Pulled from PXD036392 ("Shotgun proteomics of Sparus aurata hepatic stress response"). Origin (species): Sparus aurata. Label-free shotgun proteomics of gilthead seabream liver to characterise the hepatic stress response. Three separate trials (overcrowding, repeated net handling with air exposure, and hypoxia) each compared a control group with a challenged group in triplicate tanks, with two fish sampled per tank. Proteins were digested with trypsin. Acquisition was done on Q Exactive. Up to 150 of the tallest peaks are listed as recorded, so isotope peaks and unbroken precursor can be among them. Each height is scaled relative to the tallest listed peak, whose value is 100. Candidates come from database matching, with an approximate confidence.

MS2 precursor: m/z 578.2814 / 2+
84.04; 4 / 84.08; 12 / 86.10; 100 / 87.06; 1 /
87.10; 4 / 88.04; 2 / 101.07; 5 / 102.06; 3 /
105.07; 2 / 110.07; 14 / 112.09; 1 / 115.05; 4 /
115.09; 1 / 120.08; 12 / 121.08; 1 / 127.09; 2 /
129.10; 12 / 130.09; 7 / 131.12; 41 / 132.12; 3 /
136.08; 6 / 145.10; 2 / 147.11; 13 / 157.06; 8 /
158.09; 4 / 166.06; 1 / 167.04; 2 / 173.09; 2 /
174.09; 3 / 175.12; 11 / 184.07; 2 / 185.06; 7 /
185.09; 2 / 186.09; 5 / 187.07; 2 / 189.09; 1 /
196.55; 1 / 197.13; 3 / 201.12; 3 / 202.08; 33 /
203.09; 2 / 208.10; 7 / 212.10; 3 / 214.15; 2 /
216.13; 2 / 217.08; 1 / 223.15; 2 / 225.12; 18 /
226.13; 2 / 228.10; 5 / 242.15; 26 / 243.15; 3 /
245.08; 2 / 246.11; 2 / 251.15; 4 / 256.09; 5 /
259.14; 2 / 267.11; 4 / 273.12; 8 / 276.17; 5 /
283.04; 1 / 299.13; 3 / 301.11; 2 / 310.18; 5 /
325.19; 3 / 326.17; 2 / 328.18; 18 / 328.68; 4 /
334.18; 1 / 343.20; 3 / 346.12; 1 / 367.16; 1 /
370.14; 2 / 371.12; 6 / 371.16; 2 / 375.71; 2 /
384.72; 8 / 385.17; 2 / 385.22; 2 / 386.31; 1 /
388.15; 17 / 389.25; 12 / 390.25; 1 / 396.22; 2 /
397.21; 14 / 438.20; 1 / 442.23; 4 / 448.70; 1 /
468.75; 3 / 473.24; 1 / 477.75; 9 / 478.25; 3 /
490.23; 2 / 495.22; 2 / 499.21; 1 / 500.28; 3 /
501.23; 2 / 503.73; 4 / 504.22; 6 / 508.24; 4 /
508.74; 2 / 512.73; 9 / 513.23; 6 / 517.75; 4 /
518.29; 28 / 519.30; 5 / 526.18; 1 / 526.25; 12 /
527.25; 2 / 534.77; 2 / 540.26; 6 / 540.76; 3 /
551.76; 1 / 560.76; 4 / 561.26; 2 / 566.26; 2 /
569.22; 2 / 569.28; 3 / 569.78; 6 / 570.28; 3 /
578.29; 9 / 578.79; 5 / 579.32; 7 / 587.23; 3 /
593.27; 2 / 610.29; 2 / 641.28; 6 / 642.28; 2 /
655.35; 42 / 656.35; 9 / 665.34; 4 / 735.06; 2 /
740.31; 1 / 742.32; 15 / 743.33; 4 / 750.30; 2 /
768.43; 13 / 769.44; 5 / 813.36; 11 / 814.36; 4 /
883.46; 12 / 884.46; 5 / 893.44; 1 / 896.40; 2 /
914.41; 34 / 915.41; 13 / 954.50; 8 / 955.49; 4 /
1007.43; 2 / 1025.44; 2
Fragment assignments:
84.04	imm(E-H2O)
84.08	imm(K-NH3)
86.10	imm(L/I)
87.10	imm(L/I) M+1
88.04	imm(D)
101.07	imm(Q)
102.06	imm(E)
129.10	y1-H2O+
130.09	y1-NH3+
136.08	imm(Y)
147.11	y1+
214.15	a2+
225.12	b2-NH3+
226.13	b2-NH3+ M+1
242.15	b2+
243.15	b2+ M+1
310.18	y2+
325.19	b3-H2O+
326.17	b3-NH3+
343.20	b3+
346.12	int. TDE
396.22	b4-H2O+
397.21	y3+
448.70	y8-H2O++
508.24	y4-H2O+
512.73	y9-H2O++
513.23	y9-H2O++ M+1
526.25	y4+
527.25	y4+ M+1
641.28	y5+
642.28	y5+ M+1
742.32	y6+
743.33	y6+ M+1
813.36	y7+
814.36	y7+ M+1
896.40	y8-H2O+
914.41	y8+
915.41	y8+ M+1
1025.44	y9-NH3+
Matches: {"LQTATDESYK": "99%"}
Modifications: none | Formula: C49H78N12O20 | Precursor error: +2.3 ppm | Matched intensity: 40% | Backbone bonds with an ion: 8 of 9 | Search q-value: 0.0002 | Protein: Spectrin alpha chain, non-erythrocytic 1 (SPTAN1, A0A671Y1K4) | Species: Sparus aurata | Measured neutral mass: 1154.548 Da | Stretches of unproven order: L1-Q2